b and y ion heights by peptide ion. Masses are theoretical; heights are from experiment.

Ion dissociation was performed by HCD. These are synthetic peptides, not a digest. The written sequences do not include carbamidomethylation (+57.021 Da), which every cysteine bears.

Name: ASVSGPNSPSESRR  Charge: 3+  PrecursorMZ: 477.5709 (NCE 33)
159.076 ... 6 "b2"
175.119 ... 5 "y1"
366.193 ... 2 "y6²⁺"
409.709 ... 3 "y7²⁺"
418.252 ... 2 "y3"
466.731 ... 2 "y8²⁺"
515.257 ... 17 "y9²⁺"
543.768 ... 32 "y10²⁺"
587.284 ... 100 "y11²⁺"
636.818 ... 23 "y12²⁺"
680.334 ... 9 "y13²⁺"
731.379 ... 2 "y6"

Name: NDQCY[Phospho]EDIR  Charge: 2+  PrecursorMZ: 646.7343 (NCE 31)
175.119 ... 29 "y1"
230.077 ... 18 "b2"
288.203 ... 100 "y2"
358.136 ... 13 "b3"
403.230 ... 12 "y3"
468.170 ... 3 "y6²⁺"
518.166 ... 2 "b4"
532.273 ... 24 "y4"
775.302 ... 51 "y5"
935.333 ... 73 "y6"
1063.391 ... 2 "y7"
1178.418 ... 3 "y8"

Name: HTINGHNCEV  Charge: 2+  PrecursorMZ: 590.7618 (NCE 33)
239.114 ... 100 "b2"
330.664 ... 32 "b6²⁺"
387.686 ... 55 "b7²⁺"
407.159 ... 23 "y3"
467.701 ... 49 "b8²⁺"
523.262 ... 15 "b5"
532.222 ... 49 "b9²⁺"
660.321 ... 43 "b6"
774.364 ... 21 "b7"
829.326 ... 21 "y7"
942.410 ... 34 "y8"
1043.458 ... 39 "y9"

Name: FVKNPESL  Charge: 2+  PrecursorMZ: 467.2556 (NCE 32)
132.102 ... 65 "y1"
219.134 ... 48 "y2"
247.144 ... 25 "b2"
445.229 ... 56 "y4"
489.282 ... 62 "b4"
559.272 ... 11 "y5"
687.367 ... 100 "y6"
715.377 ... 16 "b6"
786.436 ... 16 "y7"

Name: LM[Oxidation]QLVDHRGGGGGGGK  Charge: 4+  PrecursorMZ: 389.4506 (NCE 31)
147.113 ... 11 "y1"
204.134 ... 7 "y2"
261.127 ... 10 "b2"
261.156 ... 5 "y3"
280.479 ... 5 "y10³⁺"
318.177 ... 3 "y4"
318.822 ... 2 "y11³⁺"
351.686 ... 4 "y9²⁺"
351.844 ... 3 "y12³⁺"
375.199 ... 2 "y5"
389.185 ... 19 "b3"
389.539 ... 3 "y13³⁺"
420.215 ... 100 "y10²⁺"
427.215 ... 2 "b7²⁺"
432.220 ... 3 "y6"
470.230 ... 2 "b15³⁺"
477.729 ... 32 "y11²⁺"
481.237 ... 3 "y15³⁺"
489.242 ... 2 "y7"
502.269 ... 5 "b4"
527.263 ... 23 "y12²⁺"
546.263 ... 7 "y8"
583.805 ... 19 "y13²⁺"
647.834 ... 3 "y14²⁺"
702.364 ... 2 "y9"
839.423 ... 2 "y10"
954.450 ... 2 "y11"

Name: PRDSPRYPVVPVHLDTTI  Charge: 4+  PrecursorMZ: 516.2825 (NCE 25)
132.102 ... 86 "y1"
233.150 ... 9 "y2"
436.722 ... 9 "b7²⁺"
500.941 ... 73 "b13³⁺"
534.783 ... 59 "b9²⁺"
538.635 ... 23 "b14³⁺"
576.978 ... 82 "b15³⁺"
584.317 ... 27 "b10²⁺"
610.660 ... 100 "b16³⁺"
644.343 ... 73 "b17³⁺"
677.374 ... 5 "y12²⁺"
682.378 ... 32 "b12²⁺"
699.367 ... 9 "y6"
750.907 ... 14 "b13²⁺"